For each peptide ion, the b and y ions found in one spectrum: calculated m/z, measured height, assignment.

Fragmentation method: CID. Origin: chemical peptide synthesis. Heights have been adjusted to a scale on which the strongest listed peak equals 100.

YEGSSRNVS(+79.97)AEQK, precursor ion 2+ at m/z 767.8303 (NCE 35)
275.171 41 y2+
293.113 12 b2+
350.135 3 b3+
404.214 13 y3+
437.167 2 b4+
447.209 1 b8++
475.251 74 y4+
506.235 2 y8++
549.751 3 y9++
593.267 5 y10++
621.777 100 y11++
630.748 3 b11++
642.249 52 y5+
680.300 29 b6+
686.299 7 y12++
694.778 9 b12++
741.318 14 y6+
794.343 20 b7+
855.361 9 y7+
893.411 96 b8+
1011.462 2 y8+
1060.410 4 b9+
1098.494 4 y9+
1131.447 10 b10+
1242.547 6 y11+
1260.489 53 b11+
1371.590 2 y12+
1388.548 25 b12+

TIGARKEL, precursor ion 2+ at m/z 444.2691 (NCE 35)
215.139 16 b2+
272.160 2 b3+
337.203 39 y6++
343.198 2 b4+
378.722 39 b7++
389.239 1 y3+
393.745 13 y7++
499.299 2 b5+
545.341 2 y4+
616.378 3 y5+
627.394 8 b6+
673.399 100 y6+
756.436 2 b7+

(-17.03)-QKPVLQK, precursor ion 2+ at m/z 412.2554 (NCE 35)
147.113 3 y1+
240.134 43 b2+
275.171 4 y2+
292.692 5 y5++
337.187 3 b3+
388.255 16 y3+
436.255 11 b4+
487.324 5 y4+
549.340 7 b5+
584.377 100 y5+
677.398 5 b6+

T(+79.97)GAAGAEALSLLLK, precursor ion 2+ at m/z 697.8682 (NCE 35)
239.043 8 b2+
260.197 11 y2+
310.080 55 b3+
373.281 17 y3+
379.263 1 y7++
381.117 9 b4+
438.138 9 b5+
479.303 2 y9++
486.365 26 y4+
507.813 4 y10++
509.176 13 b6+
543.332 5 y11++
573.397 53 y5+
578.850 4 y12++
607.361 12 y13++
638.218 16 b7+
686.481 23 y6+
709.255 2 b8+
757.518 34 y7+
822.339 15 b9+
886.561 58 y8+
909.371 5 b10+
957.598 38 y9+
1014.619 79 y10+
1022.455 5 b11+
1085.656 100 y11+
1135.539 10 b12+
1213.715 1 y13+
1248.624 10 b13+

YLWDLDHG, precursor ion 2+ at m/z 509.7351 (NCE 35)
213.098 1 y2+
277.155 31 b2+
278.622 3 y5++
328.125 3 y3+
371.661 6 y6++
428.203 1 y7++
441.209 4 y4+
463.234 7 b3+
472.219 2 b7++
556.236 16 y5+
578.261 2 b4+
691.345 2 b5+
742.315 100 y6+
806.372 1 b6+
855.400 3 y7+

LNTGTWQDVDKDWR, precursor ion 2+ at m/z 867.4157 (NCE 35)
329.182 2 b3+
361.198 80 y2+
386.203 2 b4+
467.225 5 y7++
476.225 32 y3+
487.251 4 b5+
531.254 13 y8++
604.320 100 y4+
624.294 14 y9++
629.807 7 b11++
673.330 7 b6+
674.818 12 y10++
687.320 9 b12++
703.328 42 y11++
719.347 45 y5+
753.852 97 y12++
780.360 7 b13++
801.389 16 b7+
810.874 23 y13++
818.416 62 y6+
916.416 18 b8+
933.442 57 y7+
1015.484 7 b9+
1061.501 38 y8+
1130.511 31 b10+
1247.580 42 y9+
1258.606 8 b11+
1348.628 12 y10+
1373.633 66 b12+
1405.650 12 y11+
1506.697 11 y12+
1559.713 22 b13+

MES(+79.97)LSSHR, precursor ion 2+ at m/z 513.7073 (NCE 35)
175.119 13 y1+
243.625 6 y4++
261.090 43 b2+
300.167 4 y5++
312.178 20 y2+
383.666 44 y6++
399.210 55 y3+
428.089 20 b3+
448.187 7 y7++
486.242 100 y4+
599.326 61 y5+
628.205 4 b5+
766.324 54 y6+
852.296 8 b7+
895.367 6 y7+